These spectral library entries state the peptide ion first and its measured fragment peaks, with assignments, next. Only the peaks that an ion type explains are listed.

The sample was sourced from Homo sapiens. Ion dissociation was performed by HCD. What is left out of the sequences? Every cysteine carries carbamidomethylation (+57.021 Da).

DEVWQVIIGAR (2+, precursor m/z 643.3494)
159.092 (19) <W immonium>
175.119 (13) <y1>
217.083 (30) <a2>
245.077 (100) <b2>
246.156 (7) <y2>
286.155 (13) <y3-NH3>
303.178 (45) <y3>
315.146 (14) <WQ internal>
326.134 (1) <b3-H2O>
344.146 (40) <b3>
399.236 (2) <y4-NH3>
414.216 (10) <VWQ internal>
416.263 (34) <y4>
502.229 (2) <a4>
527.296 (1) <WQVI internal>
529.347 (53) <y5>
530.228 (12) <b4>
628.416 (59) <y6>
658.288 (3) <b5>
739.338 (1) <b6-H2O>
739.454 (10) <y7-NH3>
740.330 (3) <b6-NH3>
756.475 (60) <y7>
757.350 (8) <b6>
870.438 (3) <b7>
942.554 (62) <y8>
1041.618 (8) <y9>
ID confidence: 99%

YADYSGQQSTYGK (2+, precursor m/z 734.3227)
101.071 (4) <Q immonium>
129.102 (4) <y1-H2O>
130.086 (4) <y1-NH3>
136.076 (100) <Y immonium>
147.112 (5) <y1>
204.133 (13) <y2>
207.113 (29) <a2>
235.107 (26) <b2>
251.102 (13) <YS internal>
279.096 (4) <DY internal>
350.136 (26) <b3>
367.196 (13) <y3>
468.242 (5) <y4>
555.277 (6) <y5>
683.337 (6) <y6>
868.403 (18) <y8>
955.447 (32) <y9>
1118.497 (14) <y10>
1233.524 (20) <y11>
ID confidence: 99%

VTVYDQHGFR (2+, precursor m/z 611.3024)
110.072 (8) <H immonium>
120.081 (30) <F immonium>
136.076 (30) <Y immonium>
158.093 (4) <y1-NH3>
173.129 (48) <a2>
175.119 (21) <y1>
183.113 (38) <b2-H2O>
201.124 (29) <b2>
235.144 (14) <VY-CO internal>
263.139 (4) <VY internal>
279.099 (4) <YD internal>
282.181 (25) <b3-H2O>
314.155 (10) <y5-NH3^2+>
322.188 (14) <y2>
322.667 (3) <y5^2+>
378.166 (4) <VYD internal>
379.209 (36) <y3>
461.712 (29) <y7^2+>
511.245 (11) <y8^2+>
516.270 (37) <y4>
561.770 (6) <y9^2+>
627.302 (18) <y5-NH3>
644.327 (73) <y5>
742.329 (2) <y6-NH3>
759.353 (56) <y6>
905.392 (4) <y7-NH3>
922.417 (100) <y7>
1021.485 (44) <y8>
1122.530 (8) <y9>
ID confidence: 99%